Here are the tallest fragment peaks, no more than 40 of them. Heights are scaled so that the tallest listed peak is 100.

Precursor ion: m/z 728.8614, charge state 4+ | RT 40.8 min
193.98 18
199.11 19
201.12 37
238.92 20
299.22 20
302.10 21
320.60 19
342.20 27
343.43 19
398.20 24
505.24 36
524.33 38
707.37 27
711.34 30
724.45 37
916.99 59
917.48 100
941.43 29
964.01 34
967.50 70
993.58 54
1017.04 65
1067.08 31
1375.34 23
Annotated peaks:
524.33 y4
724.45 y6
993.58 y9
916.99 y16++
967.50 y17++
1017.04 y18++
302.10 b3
199.11 int(TP)
201.12 int(VT)
917.48 y16++ isotope
Peptide: DGEQGYMVVTPLERNDDPTATVLVHR
Chance of being right: 90%
Not ruled out: none close
Modifications: none
Elemental formula: C124H198N36O43S
Intensity explained: 58%
Protein match: SURF1-like protein (CTHT_0013070, G0S1C1)
Species: Chaetomium thermophilum
Stretches of unproven order: D1-E3, Q4-V8, P11-D17, P18-A20, T21-V22, L23-R26

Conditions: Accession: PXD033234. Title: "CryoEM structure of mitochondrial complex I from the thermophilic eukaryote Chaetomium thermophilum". Sample source (organism): Thermochaetoides thermophila. The sample: material: purified mitochondrial complex I. Digestion of the proteins employed trypsin. MS2 spectra: HCD, acquired on Orbitrap Fusion Lumos.